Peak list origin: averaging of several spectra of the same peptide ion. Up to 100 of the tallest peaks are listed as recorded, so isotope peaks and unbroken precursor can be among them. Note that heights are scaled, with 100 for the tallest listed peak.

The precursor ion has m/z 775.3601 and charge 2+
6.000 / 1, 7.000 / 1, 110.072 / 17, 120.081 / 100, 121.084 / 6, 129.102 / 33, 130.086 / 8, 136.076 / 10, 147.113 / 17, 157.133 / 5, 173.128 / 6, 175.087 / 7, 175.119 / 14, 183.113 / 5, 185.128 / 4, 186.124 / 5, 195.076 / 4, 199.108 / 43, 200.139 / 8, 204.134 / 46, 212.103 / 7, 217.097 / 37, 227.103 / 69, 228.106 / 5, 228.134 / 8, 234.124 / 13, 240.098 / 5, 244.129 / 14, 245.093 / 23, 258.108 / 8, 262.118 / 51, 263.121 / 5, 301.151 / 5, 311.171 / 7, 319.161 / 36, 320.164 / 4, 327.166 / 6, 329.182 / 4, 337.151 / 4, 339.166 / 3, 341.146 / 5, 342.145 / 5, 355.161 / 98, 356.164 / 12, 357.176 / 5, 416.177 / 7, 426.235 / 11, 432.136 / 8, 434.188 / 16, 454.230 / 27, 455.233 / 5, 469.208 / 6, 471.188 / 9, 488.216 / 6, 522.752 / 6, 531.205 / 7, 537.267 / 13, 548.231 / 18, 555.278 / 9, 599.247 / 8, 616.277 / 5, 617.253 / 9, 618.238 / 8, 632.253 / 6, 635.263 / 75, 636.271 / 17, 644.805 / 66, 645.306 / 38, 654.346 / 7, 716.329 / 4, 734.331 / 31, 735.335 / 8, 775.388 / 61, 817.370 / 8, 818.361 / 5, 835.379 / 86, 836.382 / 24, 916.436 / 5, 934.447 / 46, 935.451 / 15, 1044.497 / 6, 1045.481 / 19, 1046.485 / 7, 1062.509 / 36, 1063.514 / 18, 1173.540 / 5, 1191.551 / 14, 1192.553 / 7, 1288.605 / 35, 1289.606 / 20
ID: FNPEQVTVSNDN(deam)GK
Probability correct: 99%
Chemical formula: C65H100N18O26
Explained intensity: 86%
Protein: Nicotinate phosphoribosyltransferase (pncB, P18133)
Organism: Escherichia coli
Stretches of unproven order: F1-N2
Fragment assignments: 147.113 is y1 | 204.134 is y2 | 319.161 is y3 | 434.188 is y4 | 548.231 is y5 | 635.263 is y6 | 734.331 is y7 | 835.379 is y8 | 934.447 is y9 | 1062.509 is y10 | 1191.551 is y11 | 1288.605 is y12 | 644.805 is y12++ | 262.118 is b2 | 488.216 is b4 | 616.277 is b5 | 129.102 is y1-H2O | 130.086 is y1-NH3 | 186.124 is y2-H2O | 301.151 is y3-H2O | 416.177 is y4-H2O | 531.205 is y5-NH3 | 617.253 is y6-H2O | 618.238 is y6-NH3 | 817.370 is y8-H2O | 916.436 is y9-H2O | 1044.497 is y10-H2O | 1045.481 is y10-NH3 | 522.752 is y10-H2O++ | 1173.540 is y11-H2O | 245.093 is b2-NH3 | 342.145 is b3-NH3 | 471.188 is b4-NH3 | 599.247 is b5-NH3 | 234.124 is a2 | 199.108 is internal-PE-CO | 200.139 is internal-QV-CO | 212.103 is internal-NP | 227.103 is internal-PE | 228.134 is internal-QV | 240.098 is internal-EQ-H2O | 258.108 is internal-EQ | 311.171 is internal-QVT-H2O | 329.182 is internal-QVT | 337.151 is internal-PEQ-H2O | 339.166 is internal-EQV-H2O | 341.146 is internal-NPE | 355.161 is internal-PEQ | 357.176 is internal-EQV | 432.136 is internal-SNDN(deam) | 454.230 is internal-PEQV | 469.208 is internal-NPEQ | 555.278 is internal-PEQVT | 654.346 is internal-PEQVTV | 120.081 is immonium F | 121.084 is immonium F isotope | 228.106 is internal-PE isotope | 263.121 is b2 isotope | 320.164 is y3 isotope | 356.164 is internal-PEQ isotope | 455.233 is internal-PEQV isotope | 636.271 is y6 isotope | 645.306 is y12++ isotope | 735.335 is y7 isotope | 818.361 is y8-H2O isotope | 836.382 is y8 isotope | 935.451 is y9 isotope | 1046.485 is y10-NH3 isotope | 1063.514 is y10 isotope | 1192.553 is y11 isotope | 1289.606 is y12 isotope

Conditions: organism=Escherichia coli. The data were collected using HCD fragmentation.